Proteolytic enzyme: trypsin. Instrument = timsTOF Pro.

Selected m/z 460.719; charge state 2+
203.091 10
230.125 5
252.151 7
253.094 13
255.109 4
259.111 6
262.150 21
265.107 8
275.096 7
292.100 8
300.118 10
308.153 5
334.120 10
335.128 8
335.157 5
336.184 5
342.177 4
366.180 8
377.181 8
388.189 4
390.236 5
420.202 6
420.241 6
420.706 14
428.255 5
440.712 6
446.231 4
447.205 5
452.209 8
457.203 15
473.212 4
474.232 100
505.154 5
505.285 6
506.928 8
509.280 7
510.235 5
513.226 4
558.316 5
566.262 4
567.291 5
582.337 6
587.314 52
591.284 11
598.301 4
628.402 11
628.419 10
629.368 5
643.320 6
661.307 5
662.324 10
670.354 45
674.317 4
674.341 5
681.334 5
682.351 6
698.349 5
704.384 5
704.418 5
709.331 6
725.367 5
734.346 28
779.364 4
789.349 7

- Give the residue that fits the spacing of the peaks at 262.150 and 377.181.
  Gap: 115.031 | Match: aspartate (D) | Residue mass: 115.027

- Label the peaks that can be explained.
  y2 = 262.150 | y3 = 377.181 | y4 = 474.232 | y5 = 587.314 | y6 = 734.346 | b2 = 334.120 | b3 = 447.205 | y4-17 = 457.203 | y6-64 = 670.354 | prec-17(2+) = 452.209 | int(PDS) = 300.118

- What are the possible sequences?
  WM(ox)IPDSR (almost certain)

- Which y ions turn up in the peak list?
  y2, y3, y4, y5 and y6.